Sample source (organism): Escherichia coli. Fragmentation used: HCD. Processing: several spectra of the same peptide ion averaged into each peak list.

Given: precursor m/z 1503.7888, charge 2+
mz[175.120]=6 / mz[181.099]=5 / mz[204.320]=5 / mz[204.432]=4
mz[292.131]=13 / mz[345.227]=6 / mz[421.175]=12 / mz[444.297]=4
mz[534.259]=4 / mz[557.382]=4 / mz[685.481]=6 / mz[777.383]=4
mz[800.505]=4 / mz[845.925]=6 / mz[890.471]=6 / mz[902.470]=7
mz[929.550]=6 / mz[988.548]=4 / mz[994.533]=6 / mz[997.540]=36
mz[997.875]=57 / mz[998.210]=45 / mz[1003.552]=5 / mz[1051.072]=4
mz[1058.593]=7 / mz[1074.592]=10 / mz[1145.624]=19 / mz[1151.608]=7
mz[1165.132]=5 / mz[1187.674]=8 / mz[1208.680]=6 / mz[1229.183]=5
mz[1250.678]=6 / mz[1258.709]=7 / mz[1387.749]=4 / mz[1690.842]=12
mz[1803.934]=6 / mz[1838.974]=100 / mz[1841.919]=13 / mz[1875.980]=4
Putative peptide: YQELKDIIAILGM[Oxidation]DELSEEDKLVVAR
Chance of being right: 0.99
Not ruled out: nothing close
Calculated mass: 3005.5631 Da
Matched intensity: 28%
Bond coverage: 19 of 25
Species: Escherichia coli
Peak annotations:
mz[175.120]=6 y1 / mz[181.099]=5 ? / mz[204.320]=5 ? / mz[204.432]=4 ?
mz[292.131]=13 b2 / mz[345.227]=6 y3 / mz[421.175]=12 b3 / mz[444.297]=4 y4
mz[534.259]=4 b4 / mz[557.382]=4 y5 / mz[685.481]=6 y6 / mz[777.383]=4 b6
mz[800.505]=4 y7 / mz[845.925]=6 ? / mz[890.471]=6 b7 / mz[902.470]=7 ?
mz[929.550]=6 y8 / mz[988.548]=4 ? / mz[994.533]=6 ? / mz[997.540]=36 ?
mz[997.875]=57 ? / mz[998.210]=45 ? / mz[1003.552]=5 b8 / mz[1051.072]=4 ?
mz[1058.593]=7 y9 / mz[1074.592]=10 b9 / mz[1145.624]=19 y10 / mz[1151.608]=7 ?
mz[1165.132]=5 ? / mz[1187.674]=8 b10 / mz[1208.680]=6 ? / mz[1229.183]=5 ?
mz[1250.678]=6 ? / mz[1258.709]=7 y11 / mz[1387.749]=4 y12 / mz[1690.842]=12 ?
mz[1803.934]=6 ? / mz[1838.974]=100 ? / mz[1841.919]=13 ? / mz[1875.980]=4 ?